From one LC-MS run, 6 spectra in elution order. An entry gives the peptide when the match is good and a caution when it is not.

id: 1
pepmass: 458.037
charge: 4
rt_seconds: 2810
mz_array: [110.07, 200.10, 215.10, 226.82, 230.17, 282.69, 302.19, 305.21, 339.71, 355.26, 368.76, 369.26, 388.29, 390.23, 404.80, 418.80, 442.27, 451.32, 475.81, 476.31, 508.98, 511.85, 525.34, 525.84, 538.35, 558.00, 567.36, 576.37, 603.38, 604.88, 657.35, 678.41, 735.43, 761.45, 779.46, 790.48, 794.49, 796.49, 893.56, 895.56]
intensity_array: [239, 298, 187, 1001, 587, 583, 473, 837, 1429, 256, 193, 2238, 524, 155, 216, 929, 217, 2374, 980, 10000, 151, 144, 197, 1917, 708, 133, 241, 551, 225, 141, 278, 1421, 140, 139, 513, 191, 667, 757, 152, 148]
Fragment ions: internal VD (215.10), y3-H2O++ (302.19), whole tag (305.21), y4++ (339.71), b1++ (369.26), y5++ (390.23), b2++ (418.80), y1 (451.32), b3++ (476.31), b4++ (525.84), y2 (538.35), b5-H2O++ (567.36), b5++ (576.37), y3-H2O (603.38), b6++ (604.88), y4 (678.41), y5-H2O (761.45), y5 (779.46)
Candidate: (tmtpro)-K(tmtpro)VDVTGT(-h2o)SK(tmtpro), 90%
Mods: a TMTpro tag on the N-terminus, a TMTpro tag on K1, dehydration on T7 and a TMTpro tag on K9; Theoretical neutral mass: 1828.1240 Da; Bond coverage: 8 of 8; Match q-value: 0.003; Residues whose order the peaks leave open: none

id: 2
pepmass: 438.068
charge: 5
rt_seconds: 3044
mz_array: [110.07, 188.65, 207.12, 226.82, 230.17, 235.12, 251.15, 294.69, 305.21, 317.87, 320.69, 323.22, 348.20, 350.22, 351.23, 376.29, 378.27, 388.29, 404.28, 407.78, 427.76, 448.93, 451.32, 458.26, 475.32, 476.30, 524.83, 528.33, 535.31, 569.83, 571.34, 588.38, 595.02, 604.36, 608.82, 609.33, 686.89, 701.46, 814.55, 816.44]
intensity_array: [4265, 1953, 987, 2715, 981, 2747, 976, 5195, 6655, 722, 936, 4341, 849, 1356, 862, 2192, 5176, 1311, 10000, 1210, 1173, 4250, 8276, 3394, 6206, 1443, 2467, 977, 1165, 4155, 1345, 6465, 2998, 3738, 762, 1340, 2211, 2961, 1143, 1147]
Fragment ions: Imm-H (110.07), y2++ (294.69), whole tag (305.21), y3++ (351.23), y4++ (407.78), y1 (451.32), b9+++ (458.26), y2 (588.38), b9++ (686.89), y3 (701.46), y4 (814.55)
Candidate: NVMNRPDIK(tmtpro)ILHK(tmtpro), 70%

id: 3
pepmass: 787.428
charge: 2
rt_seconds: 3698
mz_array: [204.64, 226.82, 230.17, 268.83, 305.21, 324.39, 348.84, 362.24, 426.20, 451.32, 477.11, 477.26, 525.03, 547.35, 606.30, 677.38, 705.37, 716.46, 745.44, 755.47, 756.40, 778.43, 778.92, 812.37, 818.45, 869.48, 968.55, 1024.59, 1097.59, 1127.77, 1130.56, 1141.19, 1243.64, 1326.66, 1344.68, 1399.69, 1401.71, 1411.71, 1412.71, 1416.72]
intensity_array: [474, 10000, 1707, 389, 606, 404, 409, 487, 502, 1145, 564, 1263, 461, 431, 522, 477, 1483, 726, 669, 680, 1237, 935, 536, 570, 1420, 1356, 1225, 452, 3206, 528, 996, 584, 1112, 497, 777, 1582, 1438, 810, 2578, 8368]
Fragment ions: whole tag (305.21), b1 (362.24), b2 (477.26), b3 (606.30), a4 (677.38), b4 (705.37), y8 (756.40), parent-H2O++ (778.43), parent-NH3++ (778.92), b5 (818.45), y9 (869.48), y10 (968.55), y11 (1097.59), b9 (1130.56), b10 (1243.64)
Candidate: (tmtpro)-GDEVLTN(-nh3)GGLVGR, 70%

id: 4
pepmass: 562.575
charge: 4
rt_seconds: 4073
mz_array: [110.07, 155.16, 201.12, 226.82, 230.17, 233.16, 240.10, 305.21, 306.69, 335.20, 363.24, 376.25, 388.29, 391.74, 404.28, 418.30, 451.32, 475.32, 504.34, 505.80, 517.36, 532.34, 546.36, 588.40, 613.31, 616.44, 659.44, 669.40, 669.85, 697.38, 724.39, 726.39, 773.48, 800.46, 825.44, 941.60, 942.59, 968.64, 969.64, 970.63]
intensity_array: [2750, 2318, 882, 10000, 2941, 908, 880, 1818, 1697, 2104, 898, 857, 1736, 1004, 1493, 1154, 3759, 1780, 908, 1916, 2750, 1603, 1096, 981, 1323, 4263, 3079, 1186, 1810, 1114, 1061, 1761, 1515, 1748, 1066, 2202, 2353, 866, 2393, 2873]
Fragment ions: Imm-H (110.07), whole tag (305.21), b1 (404.28), y1 (451.32), b2 (475.32), b3 (588.40), y7++ (613.31), b4 (659.44), y8++ (669.85), y3 (697.38), y9++ (726.39)
Candidate: (tmtpro)-VALAHLLNREEMN(deam)K(tmtpro), 95%
Mods: a TMTpro tag on the N-terminus, deamidation on N13 and a TMTpro tag on K14; Theoretical neutral mass: 2246.2702 Da; Bond coverage: 9 of 13; Residues whose order the peaks leave open: N8-E11, M12-N13

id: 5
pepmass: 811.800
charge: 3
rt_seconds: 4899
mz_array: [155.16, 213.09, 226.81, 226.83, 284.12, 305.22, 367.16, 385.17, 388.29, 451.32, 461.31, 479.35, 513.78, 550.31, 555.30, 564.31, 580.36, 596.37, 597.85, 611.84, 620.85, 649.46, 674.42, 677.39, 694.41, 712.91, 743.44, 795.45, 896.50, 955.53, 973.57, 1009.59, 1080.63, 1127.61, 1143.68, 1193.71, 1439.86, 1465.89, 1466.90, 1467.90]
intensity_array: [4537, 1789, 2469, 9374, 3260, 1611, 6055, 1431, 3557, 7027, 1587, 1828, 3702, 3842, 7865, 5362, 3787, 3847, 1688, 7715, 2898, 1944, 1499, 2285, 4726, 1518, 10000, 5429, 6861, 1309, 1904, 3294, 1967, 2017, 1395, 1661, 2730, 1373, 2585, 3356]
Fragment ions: internal PD (213.09), internal PDA (284.12), whole tag (305.22), internal PDAT (385.17), y1 (451.32), b6++ (513.78), b7-H2O++ (555.30), b7++ (564.31), y2 (580.36), b2 (596.37), b8-H2O++ (611.84), b8++ (620.85), b9++ (677.39), y3 (694.41), b10++ (712.91), b3 (743.44), y4 (795.45), y5 (896.50), b5 (955.53), y6 (1009.59), y7 (1080.63), b7 (1127.61), y8 (1193.71)
Candidate: K(tmtpro)YFPDATILALTTNEK(tmtpro), 90%; else (tmtpro)-KYFPDATILALTTNEK(tmtpro), 5%
The site of the modification is ambiguous.
Mods: a TMTpro tag on K1 and a TMTpro tag on K16; Theoretical neutral mass: 2432.3812 Da; Bond coverage: 13 of 15; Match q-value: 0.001; Residues whose order the peaks leave open: K1-Y2, P4-D5

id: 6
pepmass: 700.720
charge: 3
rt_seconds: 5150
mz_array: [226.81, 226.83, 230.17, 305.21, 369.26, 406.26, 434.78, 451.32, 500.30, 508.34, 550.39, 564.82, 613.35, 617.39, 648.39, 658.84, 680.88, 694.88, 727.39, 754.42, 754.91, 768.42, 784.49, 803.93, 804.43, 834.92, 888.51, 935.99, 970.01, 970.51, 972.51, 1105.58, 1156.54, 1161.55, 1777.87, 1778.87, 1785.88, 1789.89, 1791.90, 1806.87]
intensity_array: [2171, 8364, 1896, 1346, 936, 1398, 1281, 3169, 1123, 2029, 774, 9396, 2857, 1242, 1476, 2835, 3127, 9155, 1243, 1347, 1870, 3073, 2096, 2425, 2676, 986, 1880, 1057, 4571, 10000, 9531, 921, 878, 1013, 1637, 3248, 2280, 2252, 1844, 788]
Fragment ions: whole tag (305.21), b1 (406.26), y1 (451.32), y2 (550.39), b3 (648.39), y4 (784.49), y7 (1105.58)
Candidate: (tmtpro)-TIESFLSPDAYVK(tmtpro) with a sodium ion in place of a proton (+21.982 Da) (unlocalised), 40%

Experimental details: Enzyme: trypsin. The mass spectrometer was Orbitrap Fusion Lumos.